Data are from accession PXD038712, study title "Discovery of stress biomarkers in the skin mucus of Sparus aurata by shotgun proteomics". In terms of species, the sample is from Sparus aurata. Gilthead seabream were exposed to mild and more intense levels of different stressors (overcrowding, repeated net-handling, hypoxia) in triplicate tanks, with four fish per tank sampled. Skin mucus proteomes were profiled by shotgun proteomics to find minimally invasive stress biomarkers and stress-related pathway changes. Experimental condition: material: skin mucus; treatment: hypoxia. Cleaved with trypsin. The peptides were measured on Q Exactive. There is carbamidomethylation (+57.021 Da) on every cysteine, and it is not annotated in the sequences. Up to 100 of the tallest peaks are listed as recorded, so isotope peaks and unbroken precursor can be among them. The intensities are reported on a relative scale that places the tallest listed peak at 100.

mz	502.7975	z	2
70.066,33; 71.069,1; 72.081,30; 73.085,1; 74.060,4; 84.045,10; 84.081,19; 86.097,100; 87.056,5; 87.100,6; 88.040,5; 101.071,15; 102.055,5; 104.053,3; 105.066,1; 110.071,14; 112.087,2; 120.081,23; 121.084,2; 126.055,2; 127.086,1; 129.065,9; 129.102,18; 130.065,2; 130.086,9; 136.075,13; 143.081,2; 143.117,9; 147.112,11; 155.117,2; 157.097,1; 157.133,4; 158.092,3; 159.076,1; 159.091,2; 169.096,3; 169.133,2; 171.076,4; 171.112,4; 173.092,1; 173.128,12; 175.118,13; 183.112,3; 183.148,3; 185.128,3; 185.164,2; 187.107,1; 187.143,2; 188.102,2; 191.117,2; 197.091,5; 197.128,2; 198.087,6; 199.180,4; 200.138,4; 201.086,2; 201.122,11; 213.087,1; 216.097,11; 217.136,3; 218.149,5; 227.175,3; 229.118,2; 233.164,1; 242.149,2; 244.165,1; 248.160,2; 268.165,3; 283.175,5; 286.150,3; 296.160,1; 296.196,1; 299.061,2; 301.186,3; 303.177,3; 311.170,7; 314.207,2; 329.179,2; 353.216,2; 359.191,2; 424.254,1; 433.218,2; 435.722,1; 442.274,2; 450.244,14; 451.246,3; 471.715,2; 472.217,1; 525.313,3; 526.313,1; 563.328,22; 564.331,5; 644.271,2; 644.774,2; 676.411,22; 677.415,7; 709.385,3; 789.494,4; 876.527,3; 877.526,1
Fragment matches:
175.12 y1 +R
303.18 y2 +Q
450.24 y3 +F
563.33 y4 +L
676.41 y5 +L
789.49 y6 +L
876.53 y7 +S
129.07 b2 +GA
216.10 b3 +S
329.18 b4 +L
158.09 y1-NH3
286.15 y2-NH3
433.22 y3-NH3
198.09 b3-H2O
311.17 b4-H2O
424.25 b5-H2O
101.07 a2
188.10 a3
301.19 a4
159.08 internal-AS
173.13 internal-SL-CO
183.11 internal-SL-H2O
199.18 internal-LL-CO
201.12 internal-SL
227.18 internal-LL
296.20 internal-SLL-H2O
314.21 internal-SLL
84.05 Imm-Q-NH3
86.10 Imm-L/I
112.09 Imm-R-NH3
120.08 Imm-F
87.10 Imm-L/I isotope
121.08 Imm-F isotope
451.25 y3 isotope
564.33 y4 isotope
677.42 y5 isotope
877.53 y7 isotope
Ranking:
1. GASLLLFQR (99%)
Theoretical neutral mass: 1003.5815 Da
Mass error: -1.0 ppm
Matched intensity: 54%
Protein: SLIT-ROBO Rho GTPase-activating protein 2 (SRGAP2C, A0A671UXZ9)
Residues: 759-767
Protein's organism: Sparus aurata
Observed mass: 1003.580 Da
Order not fixed by the main ion series: G1-A2